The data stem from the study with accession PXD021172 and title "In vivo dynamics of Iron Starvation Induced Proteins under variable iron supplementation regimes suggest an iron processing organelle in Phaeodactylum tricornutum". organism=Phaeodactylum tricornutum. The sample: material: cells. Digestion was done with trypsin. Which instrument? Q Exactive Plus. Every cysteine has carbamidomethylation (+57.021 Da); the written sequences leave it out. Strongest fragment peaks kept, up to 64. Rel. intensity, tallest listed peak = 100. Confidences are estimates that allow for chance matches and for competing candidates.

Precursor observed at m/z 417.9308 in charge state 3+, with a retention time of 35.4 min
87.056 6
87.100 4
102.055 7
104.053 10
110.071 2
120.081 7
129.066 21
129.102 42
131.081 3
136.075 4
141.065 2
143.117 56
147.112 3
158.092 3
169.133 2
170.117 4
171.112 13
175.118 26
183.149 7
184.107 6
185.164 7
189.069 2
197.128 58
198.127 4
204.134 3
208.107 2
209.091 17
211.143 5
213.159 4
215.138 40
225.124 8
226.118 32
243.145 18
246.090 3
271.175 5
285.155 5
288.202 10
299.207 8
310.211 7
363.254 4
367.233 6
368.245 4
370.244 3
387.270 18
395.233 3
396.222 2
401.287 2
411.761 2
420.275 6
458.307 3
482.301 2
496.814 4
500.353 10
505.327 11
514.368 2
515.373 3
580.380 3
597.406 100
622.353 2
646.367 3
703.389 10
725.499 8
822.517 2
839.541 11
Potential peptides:
1. EIGINKPIVIR (prob. 0.99)
Mods: none | Elemental formula: C57H102N16O15 | Bond coverage: 8 of 10 | Species: Phaeodactylum tricornutum | Residues whose order the peaks leave open: E1-I2, G3-I4
Labelled peaks:
y1: 175.118
y2: 288.202
y3: 387.270
y4: 500.353
y5: 597.406
y5^2+: 299.207
y6: 725.499
y6^2+: 363.254
y7: 839.541
y7^2+: 420.275
y9^2+: 505.327
y1-17: 158.092
y2-17: 271.175
y3-17: 370.244
y5-17: 580.380
y7-17: 822.517
y7-17^2+: 411.761
y9-17^2+: 496.814
b2-18: 225.124
a1: 102.055
a2: 215.138
IG-28 internal: 143.117
IG internal: 171.112
PI-28 internal: 183.149
IV-28 internal: 185.164
PI internal: 211.143
IV internal: 213.159
NK internal: 243.145
GIN internal: 285.155
PIV internal: 310.211
imm. N: 87.056